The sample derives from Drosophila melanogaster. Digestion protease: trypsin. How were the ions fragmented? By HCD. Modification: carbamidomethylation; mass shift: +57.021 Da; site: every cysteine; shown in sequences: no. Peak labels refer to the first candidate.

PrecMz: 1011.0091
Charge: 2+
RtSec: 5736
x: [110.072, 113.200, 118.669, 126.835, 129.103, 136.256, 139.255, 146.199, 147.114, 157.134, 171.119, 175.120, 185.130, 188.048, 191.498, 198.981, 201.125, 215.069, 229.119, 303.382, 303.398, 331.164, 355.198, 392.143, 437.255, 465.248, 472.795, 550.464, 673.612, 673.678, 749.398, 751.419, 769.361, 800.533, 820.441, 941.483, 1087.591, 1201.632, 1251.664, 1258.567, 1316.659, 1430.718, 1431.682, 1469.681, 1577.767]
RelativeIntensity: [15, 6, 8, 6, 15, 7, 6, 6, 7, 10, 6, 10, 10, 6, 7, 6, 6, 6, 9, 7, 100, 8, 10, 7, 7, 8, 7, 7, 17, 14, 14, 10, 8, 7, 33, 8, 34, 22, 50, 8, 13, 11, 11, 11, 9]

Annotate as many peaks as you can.
y1 147.114 | y6 749.398 | y7 820.441 | y10 1087.591 | y11 1201.632 | y12 1316.659 | y13 1430.718 | y14 1577.767 | b2 185.130 | y1-18 129.103 | b4-18 355.198 | a2 157.134

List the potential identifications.
ALSTAFNDNPAVASRPFDK
Certainty: 99%

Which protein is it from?
beta-ketoacyl-[acyl-carrier-protein] synthase I (CG12170, Q8IGI4), residues 240 to 258; number of other genes with the same peptide: 1.